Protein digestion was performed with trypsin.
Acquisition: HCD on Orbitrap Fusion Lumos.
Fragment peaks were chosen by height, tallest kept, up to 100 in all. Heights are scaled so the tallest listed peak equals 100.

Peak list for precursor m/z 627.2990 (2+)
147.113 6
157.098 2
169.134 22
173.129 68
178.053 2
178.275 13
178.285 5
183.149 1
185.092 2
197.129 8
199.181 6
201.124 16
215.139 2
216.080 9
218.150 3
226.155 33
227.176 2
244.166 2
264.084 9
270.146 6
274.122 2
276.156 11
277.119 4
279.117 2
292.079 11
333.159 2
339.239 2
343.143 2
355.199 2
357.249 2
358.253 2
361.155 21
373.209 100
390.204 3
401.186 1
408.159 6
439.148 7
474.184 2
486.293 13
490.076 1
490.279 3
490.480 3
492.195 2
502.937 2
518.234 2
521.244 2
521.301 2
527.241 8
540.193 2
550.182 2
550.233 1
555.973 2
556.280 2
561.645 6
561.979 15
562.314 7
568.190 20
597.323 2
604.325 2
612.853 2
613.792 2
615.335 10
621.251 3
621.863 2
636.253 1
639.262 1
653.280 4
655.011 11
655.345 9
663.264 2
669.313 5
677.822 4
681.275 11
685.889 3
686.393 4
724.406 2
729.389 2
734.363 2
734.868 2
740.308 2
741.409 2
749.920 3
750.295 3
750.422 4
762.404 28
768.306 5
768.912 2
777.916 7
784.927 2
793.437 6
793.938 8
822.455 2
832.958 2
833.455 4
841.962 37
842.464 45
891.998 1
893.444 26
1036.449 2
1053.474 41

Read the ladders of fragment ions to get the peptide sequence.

Since the precursor at m/z 627.2990 has charge 2+, its neutral mass is 1252.583 Da.

Reading the y ions from the C-terminus, with water plus a proton (19.018) as the start:
y2 276.156: +257.138 = possibly E + K, or R + T
y3 373.209: +97.053 = P
y4 486.293: +113.084 = L/I
y5 615.335: +129.042 = E
y6 762.404: +147.069 = F
y7 893.444: +131.040 = M
y8 1053.474: +160.030 = C(+57.02)
Final y -> MH+: 200.12 = possibly L/I + S, or T + V

b series, N-terminal end first, starting from the mass of a proton (1.007):
b2 201.124: +200.117 = possibly L/I + S, or T + V
b3 361.155: +160.031 = C(+57.02)
b4 492.195: +131.040 = M
b5 639.262: +147.067 = F
b6 768.306: +129.044 = E

These singly charged ions give only part of the sequence: [200.117]C[+57.0215]MFELP[257.138]. L = Leu or Ile.

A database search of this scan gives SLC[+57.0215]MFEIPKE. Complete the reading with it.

Gap 200.117 -> SL (200.116)
Gap 257.138 -> KE (257.138)
Peptide mass: 1252.583 Da (calculated).

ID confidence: very strong
Ion assignments:
- 276.156: y2
- 373.209: y3
- 486.293: y4
- 615.335: y5
- 762.404: y6
- 893.444: y7
- 1053.474: y8
- 527.241: y8++
- 201.124: b2
- 361.155: b3
- 492.195: b4
- 639.262: b5
- 768.306: b6
- 355.199: y3-H2O
- 597.323: y5-H2O
- 1036.449: y8-NH3
- 518.234: y8-H2O++
- 343.143: b3-H2O
- 474.184: b4-H2O
- 621.251: b5-H2O
- 750.295: b6-H2O
- 173.129: a2
- 333.159: a3
- 740.308: a6
- 226.155: internal PK
- 264.084: internal C[+57.0215]M-CO
- 274.122: internal LC[+57.0215]
- 277.119: internal FE
- 279.117: internal MF
- 292.079: internal C[+57.0215]M
- 339.239: internal IPK
- 390.204: internal FEI
- 408.159: internal MFE
- 439.148: internal C[+57.0215]MF
- 521.244: internal MFEI
- 568.190: internal C[+57.0215]MFE